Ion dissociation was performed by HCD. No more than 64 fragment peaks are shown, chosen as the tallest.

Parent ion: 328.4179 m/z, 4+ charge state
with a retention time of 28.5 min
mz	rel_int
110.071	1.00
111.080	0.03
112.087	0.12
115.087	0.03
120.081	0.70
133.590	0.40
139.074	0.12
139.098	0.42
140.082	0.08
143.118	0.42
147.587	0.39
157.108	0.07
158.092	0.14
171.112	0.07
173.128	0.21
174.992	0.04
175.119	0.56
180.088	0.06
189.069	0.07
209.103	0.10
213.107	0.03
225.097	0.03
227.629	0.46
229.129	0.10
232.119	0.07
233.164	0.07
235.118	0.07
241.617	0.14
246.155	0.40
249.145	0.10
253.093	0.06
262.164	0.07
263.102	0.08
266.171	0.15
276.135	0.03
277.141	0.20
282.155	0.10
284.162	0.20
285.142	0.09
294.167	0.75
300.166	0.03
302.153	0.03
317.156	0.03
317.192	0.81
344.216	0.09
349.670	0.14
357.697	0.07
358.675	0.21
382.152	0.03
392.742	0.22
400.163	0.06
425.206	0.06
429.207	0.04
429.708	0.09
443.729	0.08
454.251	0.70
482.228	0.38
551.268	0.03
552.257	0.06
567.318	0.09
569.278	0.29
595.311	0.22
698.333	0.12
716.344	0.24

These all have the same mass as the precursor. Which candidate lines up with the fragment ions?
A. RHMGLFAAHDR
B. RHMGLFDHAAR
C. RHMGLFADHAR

Option B, RHMGLFDHAAR. Totals of matched b and y ions: 13 for A, 18 for B and 14 for C.

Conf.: 99%
Annotated peaks: y1 +R 175.119, y2 +A 246.155, y3 +A 317.192, y4 +H 454.251, y4++ 227.629, y5 +D 569.278, y5++ 285.142, y6 +F 716.344, y6++ 358.675, y8++ +GL 443.729, b2 +RH 294.167, b2++ 147.587, b3 +M 425.206, b3++ 213.107, b4 +G 482.228, b4++ 241.617, b5 +L 595.311, b7++ +FD 429.207, y1-H2O 157.108, y1-NH3 158.092, y2-NH3 229.129, y3-NH3 300.166, y5-H2O 551.268, y5-H2O++ 276.135, y6-H2O 698.333, y6-H2O++ 349.670, b2-NH3 277.141, b2-NH3++ 139.074, a2 266.171, a5 567.318, int GL-CO 143.118, int GL 171.112, int MG 189.069, int HA 209.103, int DH-CO 225.097, int DH 253.093, int FD 263.102, int MGL 302.153, int FDH 400.163, imm. H 110.071, imm. R-NH3 112.087, imm. F 120.081